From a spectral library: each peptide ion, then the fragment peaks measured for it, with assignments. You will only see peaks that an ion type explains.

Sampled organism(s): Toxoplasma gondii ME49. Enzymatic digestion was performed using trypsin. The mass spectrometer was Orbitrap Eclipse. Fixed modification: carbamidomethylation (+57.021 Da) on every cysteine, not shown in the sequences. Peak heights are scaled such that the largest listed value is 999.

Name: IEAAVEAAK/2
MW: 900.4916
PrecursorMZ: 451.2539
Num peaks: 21
84.044 44 imm(E-H2O)
84.080 110 imm(K-NH3)
86.096 999 imm(L/I)
102.054 132 imm(E)
129.102 150 y1-H2O
130.086 39 y1-NH3
147.113 89 y1
215.139 653 a2
218.149 225 y2
243.134 358 b2
272.123 51 int(EAA)
300.156 50 int(AVE)
314.171 56 b3
367.194 36 b4-H2O
371.192 55 int(EAAV)
517.298 231 y5
588.336 207 y6
641.364 32 y7-H2O
659.372 805 y7
770.404 82 y8-H2O
788.415 360 y8
Confidence: 90%